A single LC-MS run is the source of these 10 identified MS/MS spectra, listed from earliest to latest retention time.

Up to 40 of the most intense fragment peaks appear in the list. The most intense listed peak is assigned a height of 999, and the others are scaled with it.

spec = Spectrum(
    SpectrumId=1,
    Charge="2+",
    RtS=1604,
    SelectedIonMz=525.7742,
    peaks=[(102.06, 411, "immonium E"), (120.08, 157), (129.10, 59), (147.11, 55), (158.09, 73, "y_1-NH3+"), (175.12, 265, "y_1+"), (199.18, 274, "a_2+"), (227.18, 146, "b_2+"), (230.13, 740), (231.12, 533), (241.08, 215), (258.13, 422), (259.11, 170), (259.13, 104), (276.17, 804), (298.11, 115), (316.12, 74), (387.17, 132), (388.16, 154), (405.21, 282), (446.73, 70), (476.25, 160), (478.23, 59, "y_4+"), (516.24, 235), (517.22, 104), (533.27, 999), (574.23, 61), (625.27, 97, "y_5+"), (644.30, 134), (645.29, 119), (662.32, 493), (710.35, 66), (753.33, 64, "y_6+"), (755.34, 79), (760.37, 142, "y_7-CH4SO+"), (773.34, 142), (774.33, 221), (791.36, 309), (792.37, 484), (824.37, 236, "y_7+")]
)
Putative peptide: LLAQM[+15.9949]SSER, probability 90%
Cleavages seen: 5 of 8
Species: Leuconostoc gasicomitatum

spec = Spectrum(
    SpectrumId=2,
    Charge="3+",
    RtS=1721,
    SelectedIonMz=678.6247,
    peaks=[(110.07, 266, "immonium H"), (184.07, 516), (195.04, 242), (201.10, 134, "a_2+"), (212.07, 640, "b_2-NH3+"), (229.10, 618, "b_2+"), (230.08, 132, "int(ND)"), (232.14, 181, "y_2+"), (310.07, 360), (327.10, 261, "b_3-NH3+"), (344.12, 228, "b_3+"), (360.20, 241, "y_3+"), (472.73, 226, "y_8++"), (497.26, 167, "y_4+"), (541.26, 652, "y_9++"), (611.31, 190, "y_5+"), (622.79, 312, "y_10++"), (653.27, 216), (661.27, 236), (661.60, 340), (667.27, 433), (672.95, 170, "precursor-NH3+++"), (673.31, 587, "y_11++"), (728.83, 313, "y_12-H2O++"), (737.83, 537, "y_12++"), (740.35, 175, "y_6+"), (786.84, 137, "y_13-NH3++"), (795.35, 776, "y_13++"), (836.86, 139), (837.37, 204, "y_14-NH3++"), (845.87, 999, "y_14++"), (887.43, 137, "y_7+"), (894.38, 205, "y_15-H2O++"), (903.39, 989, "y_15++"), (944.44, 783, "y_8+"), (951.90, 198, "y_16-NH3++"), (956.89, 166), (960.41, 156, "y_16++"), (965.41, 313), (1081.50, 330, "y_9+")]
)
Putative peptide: NNDTDETYHGFENHQGR, probability 99%
Cleavages seen: 15 of 16
Species: Leuconostoc gasicomitatum

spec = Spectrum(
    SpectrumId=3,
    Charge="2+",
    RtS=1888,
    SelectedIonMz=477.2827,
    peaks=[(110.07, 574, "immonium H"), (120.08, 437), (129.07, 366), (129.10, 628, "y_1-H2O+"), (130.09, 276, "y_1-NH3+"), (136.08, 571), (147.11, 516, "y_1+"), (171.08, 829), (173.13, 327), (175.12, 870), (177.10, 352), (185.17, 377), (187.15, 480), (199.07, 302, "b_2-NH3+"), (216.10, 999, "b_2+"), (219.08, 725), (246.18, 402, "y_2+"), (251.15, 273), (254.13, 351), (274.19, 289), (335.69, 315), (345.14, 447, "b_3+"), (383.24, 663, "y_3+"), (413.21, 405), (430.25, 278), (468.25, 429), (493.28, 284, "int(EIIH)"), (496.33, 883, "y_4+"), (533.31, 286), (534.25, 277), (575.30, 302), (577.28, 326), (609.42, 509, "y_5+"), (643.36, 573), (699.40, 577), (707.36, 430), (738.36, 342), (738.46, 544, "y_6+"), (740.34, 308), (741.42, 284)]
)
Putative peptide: TNEIIHVK, probability 99%
Cleavages seen: 6 of 7

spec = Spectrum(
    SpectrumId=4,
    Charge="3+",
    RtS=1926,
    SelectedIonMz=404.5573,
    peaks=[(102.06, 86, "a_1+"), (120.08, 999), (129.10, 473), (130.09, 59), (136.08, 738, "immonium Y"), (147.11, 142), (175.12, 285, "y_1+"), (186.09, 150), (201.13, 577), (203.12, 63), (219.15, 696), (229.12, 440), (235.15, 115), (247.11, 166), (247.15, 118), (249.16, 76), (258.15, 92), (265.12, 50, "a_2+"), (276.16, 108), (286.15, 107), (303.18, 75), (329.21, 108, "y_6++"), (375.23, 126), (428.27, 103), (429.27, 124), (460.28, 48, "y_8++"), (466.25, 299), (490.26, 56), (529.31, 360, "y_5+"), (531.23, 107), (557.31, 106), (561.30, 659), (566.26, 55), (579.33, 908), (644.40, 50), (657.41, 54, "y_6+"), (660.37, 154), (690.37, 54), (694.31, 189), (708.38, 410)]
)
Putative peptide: EYYVKPSVAR, probability 90%
Cleavages seen: 4 of 9
Species: Leuconostoc gelidum

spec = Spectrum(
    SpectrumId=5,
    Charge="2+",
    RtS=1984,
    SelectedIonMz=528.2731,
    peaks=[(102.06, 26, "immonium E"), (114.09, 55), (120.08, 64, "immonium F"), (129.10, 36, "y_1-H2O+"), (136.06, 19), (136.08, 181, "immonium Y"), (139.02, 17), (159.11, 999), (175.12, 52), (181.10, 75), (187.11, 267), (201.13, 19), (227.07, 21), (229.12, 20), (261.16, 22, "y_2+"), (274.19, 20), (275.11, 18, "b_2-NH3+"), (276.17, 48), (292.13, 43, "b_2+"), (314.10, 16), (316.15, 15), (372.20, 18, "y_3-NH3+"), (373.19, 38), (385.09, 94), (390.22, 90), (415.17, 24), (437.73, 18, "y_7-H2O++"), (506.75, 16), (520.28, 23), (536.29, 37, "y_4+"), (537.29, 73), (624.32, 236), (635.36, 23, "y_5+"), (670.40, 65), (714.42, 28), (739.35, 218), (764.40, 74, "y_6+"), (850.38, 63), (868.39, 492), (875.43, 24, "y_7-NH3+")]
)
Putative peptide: YQEVFQNK, probability 90%
Cleavages seen: 4 of 7
Likely also present: SVEDSFNTR (2+), giving 175.12 -> y_1+ | 187.11 -> b_2+ | 276.17 -> y_2+ | 316.15 -> b_3+ | 390.22 -> y_3+ | 537.29 -> y_4+ | 624.32 -> y_5+ | 739.35 -> y_6+ | 868.39 -> y_7+

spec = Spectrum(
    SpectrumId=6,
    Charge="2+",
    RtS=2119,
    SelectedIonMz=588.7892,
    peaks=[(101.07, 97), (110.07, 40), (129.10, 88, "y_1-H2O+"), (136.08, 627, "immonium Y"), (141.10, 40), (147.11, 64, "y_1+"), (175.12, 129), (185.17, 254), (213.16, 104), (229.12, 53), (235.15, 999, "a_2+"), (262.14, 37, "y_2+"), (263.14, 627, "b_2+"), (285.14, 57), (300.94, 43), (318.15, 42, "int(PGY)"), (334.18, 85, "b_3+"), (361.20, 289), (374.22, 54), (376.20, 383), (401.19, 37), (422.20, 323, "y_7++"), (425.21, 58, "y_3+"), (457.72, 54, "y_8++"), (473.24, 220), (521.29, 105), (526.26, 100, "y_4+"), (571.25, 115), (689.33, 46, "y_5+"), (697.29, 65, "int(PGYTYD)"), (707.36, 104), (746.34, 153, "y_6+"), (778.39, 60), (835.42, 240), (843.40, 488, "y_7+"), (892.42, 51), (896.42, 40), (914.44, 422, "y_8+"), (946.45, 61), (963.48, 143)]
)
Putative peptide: YVAPGYTYDK, probability 99%
Cleavages seen: 8 of 9
Likely also present: LVQGAGEFAQR (2+), giving 175.12 -> y_1+ | 213.16 -> b_2+ | 374.22 -> y_3+ | 521.29 -> y_4+ | 707.36 -> y_6+ | 778.39 -> y_7+ | 835.42 -> y_8+ | 963.48 -> y_9+

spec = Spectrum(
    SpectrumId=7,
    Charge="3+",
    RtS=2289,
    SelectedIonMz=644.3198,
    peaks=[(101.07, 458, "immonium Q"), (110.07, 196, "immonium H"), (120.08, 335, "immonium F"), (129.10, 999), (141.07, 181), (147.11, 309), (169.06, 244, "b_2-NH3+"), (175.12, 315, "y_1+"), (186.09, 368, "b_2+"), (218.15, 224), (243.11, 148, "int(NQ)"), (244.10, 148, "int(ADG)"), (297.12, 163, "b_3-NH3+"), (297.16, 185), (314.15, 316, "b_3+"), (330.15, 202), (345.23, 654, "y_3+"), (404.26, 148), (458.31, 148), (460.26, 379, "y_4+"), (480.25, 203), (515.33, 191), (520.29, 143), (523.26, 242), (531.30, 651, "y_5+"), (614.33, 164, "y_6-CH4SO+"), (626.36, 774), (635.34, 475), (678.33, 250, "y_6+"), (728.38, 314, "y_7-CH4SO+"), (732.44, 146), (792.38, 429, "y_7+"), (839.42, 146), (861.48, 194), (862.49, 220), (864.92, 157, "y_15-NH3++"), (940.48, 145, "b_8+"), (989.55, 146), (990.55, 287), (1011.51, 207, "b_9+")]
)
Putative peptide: ANQLQHFTAQNM[+15.9949]ADGLR, probability 99%
Cleavages seen: 10 of 16

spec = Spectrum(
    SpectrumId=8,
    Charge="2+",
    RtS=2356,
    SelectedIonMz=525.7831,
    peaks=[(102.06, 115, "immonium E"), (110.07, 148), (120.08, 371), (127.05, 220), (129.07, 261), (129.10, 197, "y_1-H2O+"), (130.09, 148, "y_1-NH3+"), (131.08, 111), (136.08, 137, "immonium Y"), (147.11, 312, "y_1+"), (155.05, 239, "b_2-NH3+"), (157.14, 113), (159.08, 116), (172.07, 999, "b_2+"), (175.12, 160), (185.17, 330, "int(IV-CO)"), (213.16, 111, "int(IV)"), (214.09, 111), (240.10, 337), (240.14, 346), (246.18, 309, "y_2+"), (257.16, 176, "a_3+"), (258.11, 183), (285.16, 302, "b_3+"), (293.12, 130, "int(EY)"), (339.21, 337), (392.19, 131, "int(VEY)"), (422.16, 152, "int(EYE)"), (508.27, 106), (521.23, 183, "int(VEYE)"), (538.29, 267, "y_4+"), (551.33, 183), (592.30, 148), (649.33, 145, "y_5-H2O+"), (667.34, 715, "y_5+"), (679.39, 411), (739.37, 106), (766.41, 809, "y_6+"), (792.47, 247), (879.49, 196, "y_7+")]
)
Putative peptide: GNIVEYEVK, probability 99%
Cleavages seen: 6 of 8

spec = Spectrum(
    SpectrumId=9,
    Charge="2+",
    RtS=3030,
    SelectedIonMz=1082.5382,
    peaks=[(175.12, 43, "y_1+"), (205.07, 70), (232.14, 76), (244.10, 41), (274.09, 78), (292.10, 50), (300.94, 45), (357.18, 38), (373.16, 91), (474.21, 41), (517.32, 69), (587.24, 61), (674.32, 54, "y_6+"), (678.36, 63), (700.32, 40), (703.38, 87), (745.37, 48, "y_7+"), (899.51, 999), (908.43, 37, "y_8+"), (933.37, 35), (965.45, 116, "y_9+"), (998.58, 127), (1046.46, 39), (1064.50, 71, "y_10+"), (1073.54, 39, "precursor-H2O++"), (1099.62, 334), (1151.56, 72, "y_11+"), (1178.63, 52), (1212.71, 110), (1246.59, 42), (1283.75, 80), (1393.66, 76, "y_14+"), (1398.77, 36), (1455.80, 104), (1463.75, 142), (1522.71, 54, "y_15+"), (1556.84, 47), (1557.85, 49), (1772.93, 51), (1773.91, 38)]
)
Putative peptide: LGMVQLEGNASVGYAEQAGNR, probability 90%
Cleavages seen: 9 of 20
Species: Leuconostoc gasicomitatum
Likely also present: DAGIDDLPTSPTYEQVTAAAK (2+), giving 244.10 -> b_3+ | 357.18 -> b_4+ | 587.24 -> b_6+ | 700.32 -> b_7+ | 1463.75 -> y_14+

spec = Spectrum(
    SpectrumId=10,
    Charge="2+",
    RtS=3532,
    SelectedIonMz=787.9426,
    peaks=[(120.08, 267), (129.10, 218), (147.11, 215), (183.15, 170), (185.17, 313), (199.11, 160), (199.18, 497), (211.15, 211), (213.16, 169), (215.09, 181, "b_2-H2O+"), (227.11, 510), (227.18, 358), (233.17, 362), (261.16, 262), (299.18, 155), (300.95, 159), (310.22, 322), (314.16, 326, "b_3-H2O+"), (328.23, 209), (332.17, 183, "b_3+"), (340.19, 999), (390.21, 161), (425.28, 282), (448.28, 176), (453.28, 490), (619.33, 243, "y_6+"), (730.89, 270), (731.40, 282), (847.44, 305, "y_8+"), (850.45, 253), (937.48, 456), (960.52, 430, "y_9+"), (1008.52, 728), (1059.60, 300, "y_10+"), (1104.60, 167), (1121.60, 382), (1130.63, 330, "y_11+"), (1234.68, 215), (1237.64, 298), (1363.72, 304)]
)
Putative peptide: MTVIAVIDLGSNSVR, probability 90%
Cleavages seen: 6 of 14

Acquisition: The peptides come from proteins digested with trypsin. Note that the data were acquired on Q Exactive HF-X with HCD fragmentation.